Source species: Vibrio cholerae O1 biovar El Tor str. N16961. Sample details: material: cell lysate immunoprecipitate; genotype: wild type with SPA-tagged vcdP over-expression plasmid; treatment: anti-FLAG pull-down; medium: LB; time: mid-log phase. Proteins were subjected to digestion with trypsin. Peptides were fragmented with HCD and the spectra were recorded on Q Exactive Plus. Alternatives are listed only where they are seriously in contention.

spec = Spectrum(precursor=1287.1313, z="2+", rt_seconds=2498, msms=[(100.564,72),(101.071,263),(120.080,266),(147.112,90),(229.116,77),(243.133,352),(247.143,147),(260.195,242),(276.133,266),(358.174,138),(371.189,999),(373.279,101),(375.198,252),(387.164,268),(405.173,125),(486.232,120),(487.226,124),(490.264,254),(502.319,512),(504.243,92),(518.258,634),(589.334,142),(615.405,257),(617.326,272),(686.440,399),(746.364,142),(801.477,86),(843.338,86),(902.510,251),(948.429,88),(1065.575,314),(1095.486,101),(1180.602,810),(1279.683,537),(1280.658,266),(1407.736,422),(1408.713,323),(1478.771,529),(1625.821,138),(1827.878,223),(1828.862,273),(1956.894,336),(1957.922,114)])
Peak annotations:
mz,ion
147.112,y1
260.195,y2
373.279,y3
502.319,y4
615.405,y5
686.440,y6
801.477,y7
902.510,y8
1065.575,y9
1180.602,y10
1279.683,y11
1407.736,y12
1478.771,y13
1625.821,y14
1827.878,y16
243.133,b2
371.189,b3
518.258,b4
617.326,b5
746.364,b6
948.429,b8
1095.486,b9
490.264,a4
589.334,a5
229.116,internal VE
247.143,internal FV
276.133,internal QF
375.198,internal QFV
387.164,internal EQF-H2O
405.173,internal EQF
504.243,internal EQFV
101.071,immonium Q
120.080,immonium F
Best candidate: LEQFVESDFAQVDYTDAIEILK
Estimated confidence: 99%
Modifications: none | Formula: C117H177N25O40 | Theoretical neutral mass: 2572.2585 Da | Share of listed intensity explained: 84% | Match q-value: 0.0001 | Neutral mass: 2572.248 Da | Stretches of unproven order: L1-E2, S7-D8